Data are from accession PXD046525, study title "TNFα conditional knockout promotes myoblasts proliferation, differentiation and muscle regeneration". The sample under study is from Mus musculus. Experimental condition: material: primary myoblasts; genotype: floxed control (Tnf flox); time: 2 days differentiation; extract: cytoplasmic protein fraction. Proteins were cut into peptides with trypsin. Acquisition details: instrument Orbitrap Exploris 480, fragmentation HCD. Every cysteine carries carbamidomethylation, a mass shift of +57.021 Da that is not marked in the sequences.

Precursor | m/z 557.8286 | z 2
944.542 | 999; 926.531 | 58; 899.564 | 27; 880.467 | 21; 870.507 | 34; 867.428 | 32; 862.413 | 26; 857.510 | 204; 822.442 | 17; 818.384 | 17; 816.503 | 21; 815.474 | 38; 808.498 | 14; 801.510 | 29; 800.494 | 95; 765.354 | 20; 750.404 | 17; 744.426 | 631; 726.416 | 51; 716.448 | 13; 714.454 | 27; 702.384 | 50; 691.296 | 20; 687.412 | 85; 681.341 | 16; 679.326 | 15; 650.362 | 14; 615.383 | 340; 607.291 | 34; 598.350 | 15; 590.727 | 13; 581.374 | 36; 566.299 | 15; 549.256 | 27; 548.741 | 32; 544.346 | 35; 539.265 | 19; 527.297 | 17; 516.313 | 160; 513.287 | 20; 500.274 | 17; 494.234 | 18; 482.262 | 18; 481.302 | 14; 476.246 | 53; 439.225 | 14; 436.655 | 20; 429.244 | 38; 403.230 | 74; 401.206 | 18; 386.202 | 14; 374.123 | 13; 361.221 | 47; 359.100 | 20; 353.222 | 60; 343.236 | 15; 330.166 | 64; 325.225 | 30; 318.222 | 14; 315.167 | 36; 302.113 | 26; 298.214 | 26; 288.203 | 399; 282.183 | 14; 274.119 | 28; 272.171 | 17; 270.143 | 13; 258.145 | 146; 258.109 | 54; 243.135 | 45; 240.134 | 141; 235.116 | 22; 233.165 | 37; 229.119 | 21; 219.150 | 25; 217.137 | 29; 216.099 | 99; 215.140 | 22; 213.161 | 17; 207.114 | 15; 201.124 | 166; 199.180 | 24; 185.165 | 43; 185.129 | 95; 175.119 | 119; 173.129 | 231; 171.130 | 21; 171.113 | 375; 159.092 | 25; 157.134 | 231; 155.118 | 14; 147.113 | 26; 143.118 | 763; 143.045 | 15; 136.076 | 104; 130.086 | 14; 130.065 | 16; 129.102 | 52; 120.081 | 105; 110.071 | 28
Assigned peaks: 175.119 = y1, 288.203 = y2, 403.230 = y3, 516.313 = y4, 615.383 = y5, 744.426 = y6, 857.510 = y7, 944.542 = y8, 171.113 = b2, 258.145 = b3, 500.274 = b5, 386.202 = y3-NH3, 598.350 = y5-NH3, 726.416 = y6-H2O, 926.531 = y8-H2O, 240.134 = b3-H2O, 353.222 = b4-H2O, 482.262 = b5-H2O, 143.118 = a2, 173.129 = internal SL-CO, 185.165 = internal VL-CO, 201.124 = internal SL, 213.161 = internal VL, 215.140 = internal LE-CO, 229.119 = internal EV, 243.135 = internal LE, 330.166 = internal SLE
Peptide: AVSLEVLDLR (prob. 99%)
PTMs: none | Formula: C49H87N13O16 | Precursor error: +2.9 ppm | Matched intensity: 68% | Bond coverage: 8 of 9 | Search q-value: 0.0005 | Protein match: Transforming growth factor beta activator LRRC32 (Lrrc32, G3XA59) | Location: 536-545 | Taxon: Mus musculus | Stretches of unproven order: A1-V2
Likely co-fragmented peptide: TNVIQSLLAR (2+), giving 216.099 = b2, 315.167 = b3, 687.412 = y6, 800.494 = y7, 899.564 = y8